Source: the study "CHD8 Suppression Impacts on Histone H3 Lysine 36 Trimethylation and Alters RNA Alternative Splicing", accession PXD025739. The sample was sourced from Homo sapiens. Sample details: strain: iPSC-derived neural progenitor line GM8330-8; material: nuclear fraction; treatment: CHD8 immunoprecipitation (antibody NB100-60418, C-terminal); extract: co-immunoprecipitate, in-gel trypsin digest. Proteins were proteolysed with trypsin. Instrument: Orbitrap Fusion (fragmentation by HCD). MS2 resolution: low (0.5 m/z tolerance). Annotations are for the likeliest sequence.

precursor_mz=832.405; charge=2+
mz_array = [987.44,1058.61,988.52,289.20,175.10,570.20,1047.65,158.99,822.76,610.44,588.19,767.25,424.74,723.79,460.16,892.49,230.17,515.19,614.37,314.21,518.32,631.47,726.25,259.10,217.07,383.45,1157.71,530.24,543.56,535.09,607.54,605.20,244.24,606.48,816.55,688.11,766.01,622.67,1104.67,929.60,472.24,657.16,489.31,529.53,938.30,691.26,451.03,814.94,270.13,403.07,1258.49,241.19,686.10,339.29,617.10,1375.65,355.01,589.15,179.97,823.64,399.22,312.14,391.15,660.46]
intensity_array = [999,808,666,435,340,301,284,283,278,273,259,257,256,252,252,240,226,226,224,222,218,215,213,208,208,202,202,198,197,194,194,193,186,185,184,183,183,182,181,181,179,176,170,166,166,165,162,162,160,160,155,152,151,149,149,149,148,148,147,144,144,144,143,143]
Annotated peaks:
y1 175.10
y2 289.20
y5 605.20
y9 987.44
y10 1058.61
y11 1157.71
y12 1258.49
b3 259.10
b14 1375.65
y11-H2O 2+ 570.20
b3-H2O 241.19
y5-NH3 or b6-H2O 588.19
y9 13C 988.52
Proposed sequence: GSNFTVAPSVVNSDNR [99%]
PTMs: none; Calculated mass: 1662.7962 Da; Share of listed intensity explained: 33%; Bond coverage: 8 of 15; From protein: Rho GTPase-activating protein 21 (ARHGAP21, Q5T5U3); Residues: 555-570; Taxon: Homo sapiens